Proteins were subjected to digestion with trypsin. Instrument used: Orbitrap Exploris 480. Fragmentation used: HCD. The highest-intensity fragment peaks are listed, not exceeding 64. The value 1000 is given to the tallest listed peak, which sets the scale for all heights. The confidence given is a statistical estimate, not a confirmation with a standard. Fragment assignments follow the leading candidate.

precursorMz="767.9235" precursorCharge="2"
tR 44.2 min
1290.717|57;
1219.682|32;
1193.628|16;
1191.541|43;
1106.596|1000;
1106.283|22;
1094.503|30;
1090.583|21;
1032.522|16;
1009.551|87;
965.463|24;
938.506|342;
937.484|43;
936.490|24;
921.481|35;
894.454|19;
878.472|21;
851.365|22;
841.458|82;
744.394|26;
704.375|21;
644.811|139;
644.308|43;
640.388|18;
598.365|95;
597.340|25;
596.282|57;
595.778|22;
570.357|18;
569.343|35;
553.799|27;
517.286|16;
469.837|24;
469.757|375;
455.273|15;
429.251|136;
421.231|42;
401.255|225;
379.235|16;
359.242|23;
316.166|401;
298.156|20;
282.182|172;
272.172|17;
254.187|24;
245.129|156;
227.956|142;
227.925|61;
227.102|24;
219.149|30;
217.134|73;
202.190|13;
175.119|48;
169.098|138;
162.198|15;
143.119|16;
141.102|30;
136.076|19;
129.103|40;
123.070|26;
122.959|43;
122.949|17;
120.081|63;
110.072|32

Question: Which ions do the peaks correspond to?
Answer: 175.119 [y1 +R], 359.242 [y3 +AL], 744.394 [y8], 841.458 [y9 +P], 421.231 [y9^2], 938.506 [y10 +P], 469.757 [y10^2], 1009.551 [y11 +A], 1106.596 [y12 +P], 553.799 [y12^2], 1219.682 [y13 +L], 1290.717 [y14 +A], 245.129 [b2 +FP], 316.166 [b3 +A], 429.251 [b4 +L], 597.340 [b6 +PA], 921.481 [y10-NH3], 298.156 [b3-H2O], 217.134 [a2], 401.255 [a4], 569.343 [a6], 141.102 [PA-CO internal], 169.098 [PA internal], 282.182 [PAL internal], 379.235 [PALP internal], 120.081 [imm(F)]

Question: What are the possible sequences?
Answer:
#1 FPALPAPPAGAGEALR (0.99)

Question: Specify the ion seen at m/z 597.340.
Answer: That's b6 at m/z 597.340, in other words the first 6 residues (FPALPA), charge 1+.

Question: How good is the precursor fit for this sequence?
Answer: The expected m/z is 767.9225, making the error +1.4 ppm.

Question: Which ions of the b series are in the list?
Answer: b2, b3, b4 and b6.